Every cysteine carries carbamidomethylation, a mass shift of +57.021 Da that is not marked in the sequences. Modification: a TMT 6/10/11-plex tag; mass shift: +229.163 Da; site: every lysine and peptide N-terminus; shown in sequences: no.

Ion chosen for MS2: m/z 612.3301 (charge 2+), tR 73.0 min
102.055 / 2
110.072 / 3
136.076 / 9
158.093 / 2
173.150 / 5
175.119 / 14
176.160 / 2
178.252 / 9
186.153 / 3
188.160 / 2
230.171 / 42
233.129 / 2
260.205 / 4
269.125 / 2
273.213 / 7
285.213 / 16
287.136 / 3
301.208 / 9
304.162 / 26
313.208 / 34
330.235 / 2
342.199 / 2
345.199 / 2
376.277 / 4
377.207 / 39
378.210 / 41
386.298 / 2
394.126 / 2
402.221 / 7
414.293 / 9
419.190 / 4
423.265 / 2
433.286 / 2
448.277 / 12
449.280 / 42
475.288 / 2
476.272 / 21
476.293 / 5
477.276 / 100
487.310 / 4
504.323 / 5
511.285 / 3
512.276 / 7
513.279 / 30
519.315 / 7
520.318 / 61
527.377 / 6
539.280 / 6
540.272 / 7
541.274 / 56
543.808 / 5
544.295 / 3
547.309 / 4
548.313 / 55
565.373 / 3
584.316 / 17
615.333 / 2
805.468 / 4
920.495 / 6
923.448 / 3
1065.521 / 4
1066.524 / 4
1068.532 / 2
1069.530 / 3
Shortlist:
- ALLYDDER 90%
PTMs: only the fixed ones
Theoretical neutral mass: 1222.6397 Da
Matched intensity: 18%
Bond coverage: 6 of 7
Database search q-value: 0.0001
Protein: Restriction modification system DNA specificity domain protein (Dhaf_3953, B8FSH8)
Taxon: Desulfitobacterium hafniense
Neutral mass: 1222.646 Da
Residues whose order the peaks leave open: Y4-D5
What each peak is:
| m/z | ion |
|---|---|
| 175.119 | y1 |
| 304.162 | y2 |
| 419.190 | y3 |
| 923.448 | y7 |
| 301.208 | b1 |
| 414.293 | b2 |
| 527.377 | b3 |
| 805.468 | b5 |
| 920.495 | b6 |
| 158.093 | y1-NH3 |
| 287.136 | y2-NH3 |
| 273.213 | a1 |
| 386.298 | a2 |
| 102.055 | imm(E) |
| 136.076 | imm(Y) |
| 230.171 | intact tag |

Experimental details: Species sampled: Desulfitobacterium hafniense DCB-2. Enzymatic digestion was performed using trypsin. Mass spectrometer: Orbitrap Fusion Lumos. Fragmentation method: HCD.